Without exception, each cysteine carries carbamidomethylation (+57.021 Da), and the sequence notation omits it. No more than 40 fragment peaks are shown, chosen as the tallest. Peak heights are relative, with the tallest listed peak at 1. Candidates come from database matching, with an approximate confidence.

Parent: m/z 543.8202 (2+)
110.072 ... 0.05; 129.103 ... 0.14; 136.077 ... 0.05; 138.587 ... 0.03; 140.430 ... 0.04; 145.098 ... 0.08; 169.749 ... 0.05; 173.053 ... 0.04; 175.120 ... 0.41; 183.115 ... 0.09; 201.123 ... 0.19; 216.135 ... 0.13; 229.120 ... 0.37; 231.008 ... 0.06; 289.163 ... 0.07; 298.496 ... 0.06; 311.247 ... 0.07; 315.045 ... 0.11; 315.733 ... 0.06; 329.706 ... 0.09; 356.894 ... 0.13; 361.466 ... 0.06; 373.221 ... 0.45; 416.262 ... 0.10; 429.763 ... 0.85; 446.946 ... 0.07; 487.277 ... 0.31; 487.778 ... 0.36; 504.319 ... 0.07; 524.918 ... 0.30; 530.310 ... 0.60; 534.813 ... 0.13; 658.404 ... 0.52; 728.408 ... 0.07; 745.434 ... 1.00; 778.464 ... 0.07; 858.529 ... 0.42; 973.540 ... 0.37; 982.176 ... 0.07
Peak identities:
745.434: y6
429.763: y7^2
530.310: y4
658.404: y5
373.221: y6^2
858.529: y7
175.120: y1
229.120: b2
973.540: y8
487.778: y8^2 M+1
487.277: y8^2
201.123: a2
216.135: internal SK
534.813: prec-H2O^2
416.262: y3
329.706: y5^2
728.408: y6-NH3
Proposed peptide: LDLSKNQIR - secure, 99%
Chemical formula: C46H83N15O15
Explained intensity: 78%
Bonds covered: 7 of 8
Organism: Homo sapiens
Measured neutral mass: 1085.626 Da
Residues the ladder does not order: Q7-I8

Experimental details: The sample under study is from Homo sapiens. Digestion was done with trypsin. Fragmentation technique: HCD.